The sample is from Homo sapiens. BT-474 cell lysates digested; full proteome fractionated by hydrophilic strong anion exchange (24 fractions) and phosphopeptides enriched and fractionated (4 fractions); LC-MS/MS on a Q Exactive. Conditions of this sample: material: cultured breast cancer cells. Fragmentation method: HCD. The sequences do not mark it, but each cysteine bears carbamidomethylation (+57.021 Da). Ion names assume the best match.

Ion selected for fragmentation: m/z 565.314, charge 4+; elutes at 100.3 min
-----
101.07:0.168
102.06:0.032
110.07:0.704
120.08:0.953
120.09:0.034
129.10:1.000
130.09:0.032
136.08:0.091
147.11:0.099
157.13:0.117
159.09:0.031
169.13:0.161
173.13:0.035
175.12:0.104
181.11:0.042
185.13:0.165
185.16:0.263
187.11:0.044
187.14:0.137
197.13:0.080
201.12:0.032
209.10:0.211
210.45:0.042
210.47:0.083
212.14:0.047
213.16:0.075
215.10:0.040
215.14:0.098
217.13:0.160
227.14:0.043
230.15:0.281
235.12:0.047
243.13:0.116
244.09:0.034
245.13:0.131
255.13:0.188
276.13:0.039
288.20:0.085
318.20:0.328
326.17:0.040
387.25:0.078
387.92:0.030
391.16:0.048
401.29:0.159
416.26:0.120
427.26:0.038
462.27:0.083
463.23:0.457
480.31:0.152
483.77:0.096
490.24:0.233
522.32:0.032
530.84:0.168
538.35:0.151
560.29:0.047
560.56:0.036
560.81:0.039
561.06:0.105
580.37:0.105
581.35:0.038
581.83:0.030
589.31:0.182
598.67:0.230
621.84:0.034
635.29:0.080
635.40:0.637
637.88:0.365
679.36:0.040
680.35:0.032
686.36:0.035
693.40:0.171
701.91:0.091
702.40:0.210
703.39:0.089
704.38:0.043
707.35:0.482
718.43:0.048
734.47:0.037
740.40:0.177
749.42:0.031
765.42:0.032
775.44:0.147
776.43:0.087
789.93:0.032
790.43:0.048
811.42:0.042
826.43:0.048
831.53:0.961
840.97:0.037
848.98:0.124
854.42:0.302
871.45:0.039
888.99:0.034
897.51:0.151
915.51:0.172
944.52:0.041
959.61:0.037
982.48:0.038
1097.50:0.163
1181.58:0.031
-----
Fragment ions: y2+ = 288.20, y3+ = 401.29, y4+ = 538.35, y5+ = 635.40, y5++ = 318.20, y6+ = 734.47, y7+ = 831.53, y7++ = 416.26, y8+ = 959.61, y8++ = 480.31, y9++ = 530.84, y10++ = 580.37, y10+++ = 387.25, y11++ = 637.88, y12++ = 701.91, y13++ = 775.44, y14++ = 848.98, y15++ = 897.51, y15+++ = 598.67, y9-NH3++ = 522.32, y12-NH3++ = 693.40, y15-NH3++ = 888.99, internal-AL-CO = 157.13, internal-PV-CO = 169.13, internal-VT-CO = 173.13, internal-AH-CO = 181.11, internal-AL = 185.13, internal-DV-CO = 187.11, internal-PV = 197.13, internal-VT = 201.12, internal-AH = 209.10, internal-TK-H2O = 212.14, internal-DV = 215.10, internal-PF-CO = 217.13, internal-TK = 230.15, internal-HP = 235.12, internal-QD = 244.09, internal-PF = 245.13, internal-FQ = 276.13, internal-FQD = 391.16, internal-PFFQD = 635.29, imm Q = 101.07, imm H = 110.07, imm F = 120.08
Proposed peptide: AALAHPFFQDVTKPVPHLRL selected as M+1 [good]
Bonds covered: 14 of 19; Source protein: Cyclin-dependent kinase 2 (CDK2, P24941); Position in protein: 279-298; Taxon: Homo sapiens; Measured neutral mass: 2257.227 Da (M+1 peak)